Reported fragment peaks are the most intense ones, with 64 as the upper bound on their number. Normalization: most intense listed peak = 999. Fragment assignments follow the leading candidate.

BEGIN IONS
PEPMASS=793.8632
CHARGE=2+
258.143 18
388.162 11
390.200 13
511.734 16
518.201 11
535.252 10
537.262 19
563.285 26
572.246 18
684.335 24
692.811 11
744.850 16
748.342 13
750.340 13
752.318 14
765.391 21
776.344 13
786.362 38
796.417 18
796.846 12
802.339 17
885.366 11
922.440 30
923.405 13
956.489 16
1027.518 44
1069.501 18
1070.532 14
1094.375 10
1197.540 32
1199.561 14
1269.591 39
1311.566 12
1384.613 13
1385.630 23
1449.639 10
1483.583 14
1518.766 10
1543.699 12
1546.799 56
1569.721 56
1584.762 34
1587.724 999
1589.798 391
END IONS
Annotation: 258.14 = y2-H2O | 390.20 = y3 | 518.20 = b5 | 535.25 = y8²⁺ | 537.26 = y4 | 684.34 = y5 | 692.81 = y11²⁺ | 802.34 = b7 | 885.37 = b8-H2O | 922.44 = y7 | 1069.50 = y8 | 1197.54 = b10 | 1269.59 = y10 | 1311.57 = b11 | 1384.61 = y11
Candidates:
1. TTDAEFHTFFNEK 90%
Modifications: none
Elemental formula: C72H99N17O24
Monoisotopic mass: 1585.7049 Da
Explained intensity: 12%
Backbone bonds with an ion: 9 of 12
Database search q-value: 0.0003
Source protein: Prothrombin (F2, P19221)
Position in protein: 312-324
Neutral mass: 1585.712 Da
Order not fixed by the main ion series: A4-E5, E12-K13

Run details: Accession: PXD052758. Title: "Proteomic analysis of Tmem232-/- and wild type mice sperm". In terms of species, the sample is from Mus musculus. Recorded for this sample: material: sperm from caudal epididymis; time: 8 weeks old; multiplexed genotypes: Tmem232 knockout and wild type. The proteins were cleaved with trypsin. Instrument used: timsTOF Pro. The software merged each recognised isotope cluster into one peak at charge 1.